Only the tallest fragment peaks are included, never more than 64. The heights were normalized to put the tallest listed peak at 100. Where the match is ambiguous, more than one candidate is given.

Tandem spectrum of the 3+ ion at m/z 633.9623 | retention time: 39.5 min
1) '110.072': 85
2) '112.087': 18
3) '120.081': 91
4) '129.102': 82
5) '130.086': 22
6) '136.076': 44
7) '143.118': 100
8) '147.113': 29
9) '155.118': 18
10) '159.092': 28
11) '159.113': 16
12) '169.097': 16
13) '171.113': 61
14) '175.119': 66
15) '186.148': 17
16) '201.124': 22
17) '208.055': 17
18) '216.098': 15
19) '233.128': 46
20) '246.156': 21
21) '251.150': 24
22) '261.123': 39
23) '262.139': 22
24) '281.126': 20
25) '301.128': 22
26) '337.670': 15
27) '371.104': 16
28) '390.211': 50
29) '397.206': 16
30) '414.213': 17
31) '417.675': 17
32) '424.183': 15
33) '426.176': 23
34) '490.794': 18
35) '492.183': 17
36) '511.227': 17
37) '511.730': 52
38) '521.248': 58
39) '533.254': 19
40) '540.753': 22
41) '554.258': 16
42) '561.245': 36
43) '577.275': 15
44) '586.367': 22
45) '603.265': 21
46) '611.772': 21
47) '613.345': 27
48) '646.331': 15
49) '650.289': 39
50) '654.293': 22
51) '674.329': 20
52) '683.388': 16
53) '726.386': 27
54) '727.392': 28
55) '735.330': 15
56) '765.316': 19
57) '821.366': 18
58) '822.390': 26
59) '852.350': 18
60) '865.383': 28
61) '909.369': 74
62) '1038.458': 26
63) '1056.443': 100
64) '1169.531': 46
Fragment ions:
| m/z | ion |
|---|---|
| 110.072 | imm H |
| 112.087 | imm R-NH3 |
| 120.081 | imm F |
| 136.076 | imm Y |
| 143.118 | a(2) |
| 169.097 | internal AP |
| 171.113 | b(2) |
| 175.119 | y(1) |
| 216.098 | internal SQ |
| 233.128 | internal PY-CO |
| 251.150 | internal HL |
| 261.123 | internal PY |
| 301.128 | internal YH |
| 390.211 | y(3) |
| 414.213 | internal YHL |
| 417.675 | y(7)-H2O^2 |
| 424.183 | internal PYY |
| 521.248 | y(4) |
| 561.245 | internal PYYH |
| 577.275 | internal YYHL |
| 650.289 | y(5) |
| 674.329 | internal PYYHL |
| 735.330 | y(12)^2 |
| 765.316 | y(6) |
| 852.350 | y(7) |
| 865.383 | y(14)^2 |
| 909.369 | y(8) |
| 1056.443 | y(9) |
| 1169.531 | y(10) |
Candidate: VAPYYHLFGSDEMSQR
Certainty: very high, 99%
PTMs: none
Elemental formula: C85H122N22O26S
Backbone bonds with an ion: 11 of 15
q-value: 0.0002
Precursor neutral mass: 1898.865 Da

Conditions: The sample was digested using trypsin. Peptides were fragmented with HCD and the spectra were recorded on Q Exactive.